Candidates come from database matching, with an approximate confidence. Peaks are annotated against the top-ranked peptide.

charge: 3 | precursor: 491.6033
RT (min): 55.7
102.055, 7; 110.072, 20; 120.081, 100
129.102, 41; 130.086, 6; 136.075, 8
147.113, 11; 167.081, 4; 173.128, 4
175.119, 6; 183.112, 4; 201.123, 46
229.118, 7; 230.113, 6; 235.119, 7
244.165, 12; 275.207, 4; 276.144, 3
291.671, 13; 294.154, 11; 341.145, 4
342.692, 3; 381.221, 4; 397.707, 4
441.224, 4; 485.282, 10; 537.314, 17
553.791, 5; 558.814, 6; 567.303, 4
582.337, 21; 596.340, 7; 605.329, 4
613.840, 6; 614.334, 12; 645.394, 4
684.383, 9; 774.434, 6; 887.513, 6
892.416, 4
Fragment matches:
immonium E	102.055
y1-H2O	129.102
y1-NH3	130.086
y1	147.113
a2	201.123
b2	229.118
y2	275.207
y9^2+	558.814
y10-H2O^2+	613.840
y10-NH3^2+	614.334
y5	645.394
y6	774.434
y7	887.513
ID: DLQTQLEELQKK
Probability: 0.99
Modifications: none | Formula: C63H109N17O23 | Calculated monoisotopic mass: 1471.7882 Da | Precursor error: -0.1 ppm | Protein match: Golgin subfamily A member 4 (GOLGA4, Q13439) | Protein's organism: Homo sapiens | Precursor neutral mass: 1471.788 Da

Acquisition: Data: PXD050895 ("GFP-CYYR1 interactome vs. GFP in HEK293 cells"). Material from Homo sapiens was analysed. Sample conditions: strain: HEK293; material: cell lysate; extract: GFP-Trap affinity pull-down. Proteolysis: trypsin. The peptide ions were fragmented by HCD; the mass spectrometer was Q Exactive HF-X.